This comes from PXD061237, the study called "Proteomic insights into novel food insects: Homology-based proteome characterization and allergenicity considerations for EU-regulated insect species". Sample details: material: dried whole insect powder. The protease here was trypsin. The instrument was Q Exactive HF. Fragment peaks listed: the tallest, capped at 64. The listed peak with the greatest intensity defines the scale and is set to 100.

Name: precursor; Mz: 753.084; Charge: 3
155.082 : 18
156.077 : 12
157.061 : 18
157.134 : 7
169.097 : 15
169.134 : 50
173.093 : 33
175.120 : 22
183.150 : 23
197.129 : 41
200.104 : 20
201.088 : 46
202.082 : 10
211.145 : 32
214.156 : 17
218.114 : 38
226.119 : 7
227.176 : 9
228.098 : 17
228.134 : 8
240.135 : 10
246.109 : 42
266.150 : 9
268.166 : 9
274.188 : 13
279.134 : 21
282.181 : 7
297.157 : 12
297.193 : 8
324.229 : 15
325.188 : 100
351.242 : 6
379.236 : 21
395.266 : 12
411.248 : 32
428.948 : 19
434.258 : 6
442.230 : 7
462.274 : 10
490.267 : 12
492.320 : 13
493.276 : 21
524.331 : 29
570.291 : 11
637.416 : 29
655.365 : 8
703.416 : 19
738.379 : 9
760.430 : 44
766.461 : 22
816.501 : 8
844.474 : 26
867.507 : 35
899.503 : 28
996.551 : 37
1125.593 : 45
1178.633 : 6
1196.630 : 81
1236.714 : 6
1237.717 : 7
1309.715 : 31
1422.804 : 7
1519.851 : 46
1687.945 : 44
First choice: (cam)-TSPVQPAPLIAEETEIIHVR
Confidence: 0.70
Runners-up: something unlisted (prob. 0.30)
Measured neutral mass: 2256.230 Da
Matched peaks: y1 175.120, y2 274.188, y3 411.248, y4 524.331, y5 637.416, y6 766.461, y7 867.507, y7++ 434.258, y8 996.551, y9 1125.593, y10 1196.630, y11 1309.715, y11++ 655.365, y12 1422.804, y13 1519.851, y13++ 760.430, y15 1687.945, y15++ 844.474, b2 246.109, b4 442.230, b5 570.291, b7 738.379, y8-NH3++ 490.267, y16-H2O++ 899.503, b2-H2O 228.098, a2 218.114, int PA 169.097, int PV-CO 169.134, int AE-CO 173.093, int PL-CO 183.150, int PV 197.129, int AE 201.088, int PL 211.145, int QP 226.119, int LI 227.176, int VQ 228.134, int PAP 266.150, int APL 282.181, int QPA 297.157, int PLI 324.229, int PVQ 325.188, int PAPL 379.236, int APLI 395.266, int PAPLI 492.320, int EIIH 493.276